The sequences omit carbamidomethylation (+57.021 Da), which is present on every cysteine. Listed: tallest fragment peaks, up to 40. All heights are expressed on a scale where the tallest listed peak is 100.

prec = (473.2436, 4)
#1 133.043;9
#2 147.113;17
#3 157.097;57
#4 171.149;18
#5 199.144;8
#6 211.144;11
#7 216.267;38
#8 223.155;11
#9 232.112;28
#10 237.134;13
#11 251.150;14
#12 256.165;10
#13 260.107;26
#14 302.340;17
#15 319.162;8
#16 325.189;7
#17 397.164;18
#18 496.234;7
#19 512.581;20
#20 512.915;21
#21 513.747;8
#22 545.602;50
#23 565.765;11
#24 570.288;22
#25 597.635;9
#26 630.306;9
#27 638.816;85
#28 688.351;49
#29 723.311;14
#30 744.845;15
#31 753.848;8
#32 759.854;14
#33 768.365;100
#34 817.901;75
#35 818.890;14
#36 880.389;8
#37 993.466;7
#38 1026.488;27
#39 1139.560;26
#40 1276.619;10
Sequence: VGVVCVHLFRPFCGDK (99%)
PTMs: only the fixed ones
Molecular formula: C85H132N24O21S2
Monoisotopic mass: 1888.9440 Da
Explained intensity: 85%
Bonds covered: 11 of 15
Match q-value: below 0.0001
Protein: Pyruvate dehydrogenase (Ferredoxin/flavodoxin-dependent) (QR46_1014, A0A132NY12)
Order not fixed by the main ion series: F9-R10, P11-C13, G14-D15
Fragment annotation: 147.113 -> y1 | 319.162 -> y3 | 723.311 -> y6 | 1026.488 -> y8 | 513.747 -> y8++ | 1139.560 -> y9 | 570.288 -> y9++ | 1276.619 -> y10 | 638.816 -> y10++ | 688.351 -> y11++ | 768.365 -> y12++ | 512.581 -> y12+++ | 817.901 -> y13++ | 545.602 -> y13+++ | 597.635 -> y15+++ | 157.097 -> b2 | 256.165 -> b3 | 630.306 -> y10-NH3++ | 759.854 -> y12-NH3++ | 171.149 -> internal VV-CO | 199.144 -> internal VV | 223.155 -> internal HL-CO | 232.112 -> internal VC-CO | 237.134 -> internal VH | 251.150 -> internal HL | 260.107 -> internal VC | 397.164 -> internal CVH | 496.234 -> internal VCVH | 133.043 -> imm C(cam) | 512.915 -> y12+++ M+1

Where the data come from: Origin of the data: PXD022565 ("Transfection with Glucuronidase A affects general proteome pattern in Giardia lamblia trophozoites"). organism=Giardia duodenalis assemblage B. Experimental condition: strain: WBC6; material: trophozoites; genotype: wild type (untransfected); medium: modified TYI-S-33. enzyme=trypsin. Acquired on Q Exactive HF with HCD.